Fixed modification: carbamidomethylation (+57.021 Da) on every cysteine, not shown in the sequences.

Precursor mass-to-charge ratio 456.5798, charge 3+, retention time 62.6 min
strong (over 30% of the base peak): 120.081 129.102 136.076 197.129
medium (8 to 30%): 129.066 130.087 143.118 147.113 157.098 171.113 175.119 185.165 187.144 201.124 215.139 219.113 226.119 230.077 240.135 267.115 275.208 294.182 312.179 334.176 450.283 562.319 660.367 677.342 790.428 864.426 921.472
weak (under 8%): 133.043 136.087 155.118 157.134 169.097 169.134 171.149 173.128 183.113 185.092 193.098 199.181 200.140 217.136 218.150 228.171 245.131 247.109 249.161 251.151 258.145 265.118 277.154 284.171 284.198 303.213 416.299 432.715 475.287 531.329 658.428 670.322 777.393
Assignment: IGLYMIDSAEKK [99%]
PTMs: none; Monoisotopic mass: 1366.7166 Da; Neutral mass: 1366.718 Da
Assignments:
- y1, 147.11
- y2, 275.21
- y4, 475.29
- y5, 562.32
- y6, 677.34
- y7, 790.43
- y8, 921.47
- b2, 171.11
- b3, 284.20
- y1-H2O, 129.10
- y1-NH3, 130.09
- a2, 143.12
- internal-GLY, 334.18
- imm(Y), 136.08

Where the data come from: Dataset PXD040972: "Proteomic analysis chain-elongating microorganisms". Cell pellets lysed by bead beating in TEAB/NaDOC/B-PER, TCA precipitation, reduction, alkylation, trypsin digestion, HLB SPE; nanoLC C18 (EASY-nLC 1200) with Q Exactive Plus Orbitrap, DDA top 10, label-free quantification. Sample details: organism: Clostridium kluyveri-dominated enrichment culture; material: cell pellet; medium: mineral medium. Proteolytic enzyme: trypsin. The method of fragmentation was HCD.